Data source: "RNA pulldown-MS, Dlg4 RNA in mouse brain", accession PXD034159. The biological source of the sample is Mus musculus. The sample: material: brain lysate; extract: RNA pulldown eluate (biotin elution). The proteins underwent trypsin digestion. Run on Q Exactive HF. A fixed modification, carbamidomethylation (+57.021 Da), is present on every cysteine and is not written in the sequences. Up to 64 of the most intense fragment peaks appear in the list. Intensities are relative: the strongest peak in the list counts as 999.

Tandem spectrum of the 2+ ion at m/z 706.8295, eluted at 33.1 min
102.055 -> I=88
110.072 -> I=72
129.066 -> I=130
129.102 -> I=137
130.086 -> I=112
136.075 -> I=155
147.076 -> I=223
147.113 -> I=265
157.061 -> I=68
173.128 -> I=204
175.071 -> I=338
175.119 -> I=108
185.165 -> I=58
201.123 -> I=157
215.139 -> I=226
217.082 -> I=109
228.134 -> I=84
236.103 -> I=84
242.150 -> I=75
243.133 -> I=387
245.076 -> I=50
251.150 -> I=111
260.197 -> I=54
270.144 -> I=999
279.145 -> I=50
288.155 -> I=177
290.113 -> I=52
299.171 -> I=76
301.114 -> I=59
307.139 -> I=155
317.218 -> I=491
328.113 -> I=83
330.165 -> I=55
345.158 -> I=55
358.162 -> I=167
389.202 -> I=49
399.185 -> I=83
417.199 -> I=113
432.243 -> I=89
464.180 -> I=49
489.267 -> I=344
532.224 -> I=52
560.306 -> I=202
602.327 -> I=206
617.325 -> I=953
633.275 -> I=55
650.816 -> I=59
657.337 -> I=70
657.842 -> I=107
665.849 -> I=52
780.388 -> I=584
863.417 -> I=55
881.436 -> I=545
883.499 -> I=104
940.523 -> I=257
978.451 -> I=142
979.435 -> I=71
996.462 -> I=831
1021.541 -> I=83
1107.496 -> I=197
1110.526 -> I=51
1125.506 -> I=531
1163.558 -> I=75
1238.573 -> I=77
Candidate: SSLEDTYGAGDGLK
Conf.: 99%
Modified residues: none; Molecular formula: C59H93N15O25; Calculated monoisotopic mass: 1411.6467 Da; Intensity explained: 80%; Backbone bonds with an ion: 12 of 13; Protein match: IQ motif and SEC7 domain-containing protein 2 (Iqsec2, Q5DU25); Protein's organism: Mus musculus; Observed mass: 1411.644 Da
Assigned peaks: {"immonium E": 102.06, "int(GA)": 129.07, "y1-18": 129.10, "y1-17": 130.09, "immonium Y": 136.08, "a2": 147.08, "y1": 147.11, "b2-18": 157.06, "int(SL-28)": 173.13, "b2": 175.07, "int(SL)": 201.12, "int(LE-28)": 215.14, "int(DT)": 217.08, "int(LE)": 243.13, "int(ED)": 245.08, "y2": 260.20, "b3-18": 270.14, "b3": 288.16, "int(GAGD)": 301.11, "y3": 317.22, "int(SLE)": 330.17, "int(LED)": 358.16, "a4": 389.20, "b4-18": 399.19, "b4": 417.20, "y4": 432.24, "y5": 489.27, "b5": 532.22, "y6": 560.31, "y7": 617.33, "b6": 633.28, "y8": 780.39, "y9": 881.44, "y10-18": 978.45, "y10-17": 979.44, "y10": 996.46, "y11-18": 1107.50, "y11": 1125.51}